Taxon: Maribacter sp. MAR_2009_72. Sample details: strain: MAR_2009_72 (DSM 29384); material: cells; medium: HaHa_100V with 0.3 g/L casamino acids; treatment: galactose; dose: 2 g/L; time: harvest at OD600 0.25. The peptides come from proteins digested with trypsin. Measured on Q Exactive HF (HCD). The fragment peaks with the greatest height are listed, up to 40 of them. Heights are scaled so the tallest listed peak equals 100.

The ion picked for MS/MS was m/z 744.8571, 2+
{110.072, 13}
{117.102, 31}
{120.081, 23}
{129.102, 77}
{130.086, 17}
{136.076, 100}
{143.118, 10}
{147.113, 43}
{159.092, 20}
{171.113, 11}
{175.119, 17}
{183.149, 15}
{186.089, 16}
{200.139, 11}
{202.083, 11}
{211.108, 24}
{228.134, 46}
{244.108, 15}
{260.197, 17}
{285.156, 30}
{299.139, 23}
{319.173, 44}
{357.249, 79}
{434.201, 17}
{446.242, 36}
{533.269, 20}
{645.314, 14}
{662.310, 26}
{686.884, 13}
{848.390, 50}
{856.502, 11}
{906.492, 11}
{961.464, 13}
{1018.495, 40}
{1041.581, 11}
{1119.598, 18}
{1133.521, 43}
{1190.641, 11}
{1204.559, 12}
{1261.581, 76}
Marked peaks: {"175.119": "y1 +R", "319.173": "y3 +GS", "434.201": "y4 +D", "533.269": "y5 +V", "662.310": "y6 +E", "848.390": "y7 +W", "1018.495": "y9 +GL", "1133.521": "y10 +N(deam)", "1204.559": "y11 +A", "1261.581": "y12 +G", "228.134": "b2 +VQ", "285.156": "b3 +G", "211.108": "b2-NH3", "200.139": "a2", "143.118": "internal GL-CO", "171.113": "internal GL", "186.089": "internal QG", "159.092": "immonium W"}
Proposed peptide: VQGAN(deam)GLWEVDGSR [99%]
Mods: deamidation on N5; Elemental formula: C63H97N19O23; Monoisotopic mass: 1487.7005 Da; Precursor error: -0.6 ppm; Share of listed intensity explained: 46%; Bond coverage: 10 of 13; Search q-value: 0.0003; Residues whose order the peaks leave open: V1-Q2, G6-L7, G12-S13